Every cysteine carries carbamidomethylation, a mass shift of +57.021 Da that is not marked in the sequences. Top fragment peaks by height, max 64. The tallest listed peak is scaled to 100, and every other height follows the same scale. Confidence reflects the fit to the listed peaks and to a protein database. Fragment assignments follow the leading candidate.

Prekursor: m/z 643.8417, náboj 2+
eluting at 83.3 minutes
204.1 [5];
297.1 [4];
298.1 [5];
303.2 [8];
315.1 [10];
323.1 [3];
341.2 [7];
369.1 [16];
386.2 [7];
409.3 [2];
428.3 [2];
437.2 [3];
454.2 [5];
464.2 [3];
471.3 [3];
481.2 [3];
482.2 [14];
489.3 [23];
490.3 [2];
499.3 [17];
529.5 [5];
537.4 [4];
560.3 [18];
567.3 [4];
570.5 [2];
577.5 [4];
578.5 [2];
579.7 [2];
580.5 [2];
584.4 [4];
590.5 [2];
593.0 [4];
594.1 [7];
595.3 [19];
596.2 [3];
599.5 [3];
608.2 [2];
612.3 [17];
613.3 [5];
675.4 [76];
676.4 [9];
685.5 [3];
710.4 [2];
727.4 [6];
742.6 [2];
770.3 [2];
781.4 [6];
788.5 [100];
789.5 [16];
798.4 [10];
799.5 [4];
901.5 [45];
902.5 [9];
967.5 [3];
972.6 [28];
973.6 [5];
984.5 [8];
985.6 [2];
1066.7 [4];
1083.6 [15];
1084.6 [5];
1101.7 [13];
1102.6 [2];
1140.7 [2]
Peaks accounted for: 204.1 y(2); 303.2 y(3); 489.3 y(4); 560.3 y(5); 675.4 y(6); 788.5 y(7); 901.5 y(8); 972.6 y(9); 1101.7 y(10); 315.1 b(3); 386.2 b(4); 499.3 b(5); 612.3 b(6); 727.4 b(7); 798.4 b(8); 984.5 b(9); 1083.6 b(10); 1140.7 b(11); 297.1 b(3)-H2O; 298.1 b(3)-NH3; 369.1 b(4)-NH3; 481.2 b(5)-H2O; 482.2 b(5)-NH3; 595.3 b(6)-NH3; 710.4 b(7)-NH3; 781.4 b(8)-NH3; 967.5 b(9)-NH3; 490.3 y(4) iso1; 596.2 b(6)-NH3 iso1; 613.3 b(6) iso1; 676.4 y(6) iso1; 789.5 y(7) iso1; 799.5 b(8) iso1; 902.5 y(8) iso1; 973.6 y(9) iso1; 985.6 b(9) iso1; 1102.6 y(10) iso1
Interpretation: ANEALLDAWVGK
How sure: high, 99%
Could also be: n/a
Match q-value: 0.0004
Protein match: P146 adhesin like-protein, p97 paralog (p146, Q5ZZM3)

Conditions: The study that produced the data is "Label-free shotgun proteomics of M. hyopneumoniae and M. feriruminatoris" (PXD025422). The study's record names Mesomycoplasma hyopneumoniae 232 and Mycoplasma feriruminatoris. Recorded for this sample: strain: 232; material: cells; medium: Hayflick medium without glucose with 0.5% sodium pyruvate; time: 48 h growth. Digestion was done with trypsin. Instrument: LTQ Orbitrap Velos; fragmentation: CID. Expect fragment mass errors of up to 0.5 m/z.